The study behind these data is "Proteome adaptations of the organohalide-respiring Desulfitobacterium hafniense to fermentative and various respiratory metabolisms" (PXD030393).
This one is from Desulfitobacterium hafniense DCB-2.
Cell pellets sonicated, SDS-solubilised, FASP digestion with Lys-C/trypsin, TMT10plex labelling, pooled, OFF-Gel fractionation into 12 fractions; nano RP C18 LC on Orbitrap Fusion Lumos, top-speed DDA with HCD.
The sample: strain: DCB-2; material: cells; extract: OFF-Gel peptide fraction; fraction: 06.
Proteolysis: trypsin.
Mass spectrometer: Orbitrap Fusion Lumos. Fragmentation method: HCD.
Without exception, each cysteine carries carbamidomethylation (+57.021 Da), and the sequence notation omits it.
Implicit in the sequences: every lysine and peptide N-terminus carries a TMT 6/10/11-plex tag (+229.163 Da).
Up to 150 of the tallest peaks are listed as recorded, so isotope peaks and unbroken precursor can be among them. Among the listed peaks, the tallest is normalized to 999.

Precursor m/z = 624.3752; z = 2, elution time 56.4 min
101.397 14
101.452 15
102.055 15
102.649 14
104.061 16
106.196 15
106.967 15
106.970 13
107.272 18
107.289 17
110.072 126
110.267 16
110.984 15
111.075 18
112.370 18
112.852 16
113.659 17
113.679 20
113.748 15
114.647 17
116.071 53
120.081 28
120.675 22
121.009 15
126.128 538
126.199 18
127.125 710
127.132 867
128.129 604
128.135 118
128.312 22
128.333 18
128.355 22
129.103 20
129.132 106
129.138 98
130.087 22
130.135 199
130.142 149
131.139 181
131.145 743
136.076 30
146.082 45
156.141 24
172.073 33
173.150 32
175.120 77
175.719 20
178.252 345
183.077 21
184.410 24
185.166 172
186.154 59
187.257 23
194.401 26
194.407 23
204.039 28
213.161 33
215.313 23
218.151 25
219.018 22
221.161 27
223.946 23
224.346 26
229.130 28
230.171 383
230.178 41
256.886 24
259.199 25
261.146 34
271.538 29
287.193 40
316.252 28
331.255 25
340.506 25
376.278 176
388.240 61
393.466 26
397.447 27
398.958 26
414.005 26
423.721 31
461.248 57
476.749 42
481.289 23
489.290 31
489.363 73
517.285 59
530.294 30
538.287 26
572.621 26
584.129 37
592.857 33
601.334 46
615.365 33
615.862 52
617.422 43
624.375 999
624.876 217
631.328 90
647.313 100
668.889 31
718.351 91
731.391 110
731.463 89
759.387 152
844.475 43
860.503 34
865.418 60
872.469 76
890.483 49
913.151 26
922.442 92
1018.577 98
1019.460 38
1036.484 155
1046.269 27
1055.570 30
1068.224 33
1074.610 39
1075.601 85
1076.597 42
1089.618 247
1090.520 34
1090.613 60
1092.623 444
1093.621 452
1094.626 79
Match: GTENQLK
Conf.: 0.99
Also possible: none
PTMs: only the fixed ones; Formula: C48[13C]8H96N12[15N]2O17; Residues whose order the peaks leave open: none
Fragment ions: 624.375 (prec++); 127.132 (reporter); 131.145 (reporter); 127.125 (reporter); 128.129 (reporter); 126.128 (reporter); 230.171 (whole tag); 624.876 (prec++ isotope); 130.135 (reporter); 131.139 (reporter); 376.278 (y(1)); 759.387 (b(5)); 130.142 (reporter); 128.135 (reporter); 731.391 (a(5)); 129.132 (reporter); 129.138 (reporter); 631.328 (b(4)); 731.463 (y(4)); 872.469 (b(6)); 489.363 (y(2)); 388.240 (b(2)); 517.285 (b(3)); 615.862 (prec-NH3++); 617.422 (y(3)); 844.475 (a(6)); 287.193 (b(1)); 860.503 (y(5)); 615.365 (prec-H2O++); 489.290 (a(3)); 259.199 (a(1)); 102.055 (imm E)